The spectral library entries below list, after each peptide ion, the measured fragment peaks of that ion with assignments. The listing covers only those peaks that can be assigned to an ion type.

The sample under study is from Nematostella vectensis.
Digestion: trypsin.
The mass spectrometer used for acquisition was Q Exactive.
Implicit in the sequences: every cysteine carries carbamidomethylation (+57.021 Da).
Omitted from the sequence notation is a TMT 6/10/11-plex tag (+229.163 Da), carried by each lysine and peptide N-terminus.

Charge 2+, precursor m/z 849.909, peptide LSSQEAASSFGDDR
112.087   8 immonium R-17
120.080   8 immonium F
158.092   11 y1-17
175.118   78 y1
230.169   100 intact tag
273.117   7 y2-17
290.144   84 y2
315.257   18 a1
343.252   25 b1
402.290   4 a2
430.284   12 b2
445.166   5 y4-17
517.316   6 b3
617.379   3 a4
645.374   7 b4
696.292   3 y6
746.418   5 a5
774.416   17 b5
845.452   12 b6
854.358   4 y8
925.396   8 y9
1054.437   3 y10
1090.554   4 b9
1356.558   8 y13
1409.661   4 b12
Match probability: 99%

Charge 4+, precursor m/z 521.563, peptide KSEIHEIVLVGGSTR
102.055   13 immonium E
110.071   34 immonium H
112.087   1 immonium R-17
158.092   3 y1-17
175.118   9 y1
185.164   8 int IV-28
213.159   4 int IV
230.169   5 intact tag
249.097   1 int HE-18
259.139   3 y2-17
267.108   2 int HE
346.171   1 y3-17
380.191   1 int EIH
420.218   5 y4
460.213   3 y5-17
477.240   35 y5
559.280   1 y6-17
576.308   25 y6
689.391   18 y7
775.504   3 a3
788.459   10 y8
803.499   20 b3
888.589   8 a4
901.543   2 y9
916.583   38 b4
1025.647   20 a5
1053.642   61 b5
1154.689   17 a6
1182.684   100 b6
1267.772   15 a7
1295.767   25 b7
1366.840   4 a8
1394.835   7 b8
Match probability: 99%

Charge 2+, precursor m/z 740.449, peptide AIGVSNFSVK
120.080   8 immonium F
230.169   100 intact tag
273.212   6 a1
301.206   26 b1
376.274   39 y1
386.296   7 a2
414.289   9 b2
471.311   16 b3
475.343   5 y2
542.386   5 a4
562.374   9 y3
570.378   11 b4
657.410   4 b5
692.411   5 y4-17
771.446   7 b6
823.487   4 y5
910.516   13 y6
918.520   6 b7
1005.551   6 b8
1009.582   3 y7
1066.602   11 y8
1104.621   8 b9
1179.690   8 y9
Match probability: 99%